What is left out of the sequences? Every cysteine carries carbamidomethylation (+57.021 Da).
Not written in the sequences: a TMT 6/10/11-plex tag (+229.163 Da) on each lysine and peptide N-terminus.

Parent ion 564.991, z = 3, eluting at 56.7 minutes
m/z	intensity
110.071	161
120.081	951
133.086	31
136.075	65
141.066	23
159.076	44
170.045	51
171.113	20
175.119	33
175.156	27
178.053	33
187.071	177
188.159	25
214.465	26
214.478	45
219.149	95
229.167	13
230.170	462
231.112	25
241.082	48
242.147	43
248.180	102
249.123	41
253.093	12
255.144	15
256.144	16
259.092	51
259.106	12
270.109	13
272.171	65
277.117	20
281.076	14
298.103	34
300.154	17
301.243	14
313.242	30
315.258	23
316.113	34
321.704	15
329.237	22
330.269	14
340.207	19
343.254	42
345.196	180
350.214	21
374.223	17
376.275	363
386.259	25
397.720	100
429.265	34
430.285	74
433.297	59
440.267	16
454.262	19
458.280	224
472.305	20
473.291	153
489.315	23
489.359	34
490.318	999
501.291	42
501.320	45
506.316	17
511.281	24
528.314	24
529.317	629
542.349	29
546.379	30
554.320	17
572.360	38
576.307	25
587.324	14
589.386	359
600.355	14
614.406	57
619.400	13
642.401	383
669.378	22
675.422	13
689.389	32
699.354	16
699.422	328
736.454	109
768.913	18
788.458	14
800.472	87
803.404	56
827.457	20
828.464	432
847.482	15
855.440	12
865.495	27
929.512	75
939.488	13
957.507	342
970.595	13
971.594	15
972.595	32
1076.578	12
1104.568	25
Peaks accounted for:
120.081 immonium F
159.076 internal GE-28
171.113 internal LG
187.071 internal GE
230.170 tag ion
241.082 internal EE-18
242.147 internal ALG
249.123 internal EF-28
259.092 internal EE
259.106 internal EF-18
277.117 internal EF
298.103 internal GEE-18
300.154 internal LGE
316.113 internal GEE
345.196 b1
376.275 y1
430.285 a2
440.267 b2-18
458.280 b2
472.305 y2-18
473.291 y2-17
490.318 y2
501.320 a3
529.317 b3
572.360 y3-17
589.386 y3
614.406 a4
642.401 b4
699.422 b5
736.454 y4
800.472 a6
828.464 b6
847.482 y5-18
865.495 y5
929.512 a7
939.488 b7-18
957.507 b7
1076.578 a8
1104.568 b8
Candidate: DIALGEEFVNK
Conf.: 99%
Modifications: only the fixed ones | Formula: C71[13C]8H127N15[15N]2O23 | Explained intensity: 78% | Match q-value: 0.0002 | Precursor neutral mass: 1691.951 Da | Order not fixed by the main ion series: none

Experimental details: Proteins were subjected to digestion with trypsin.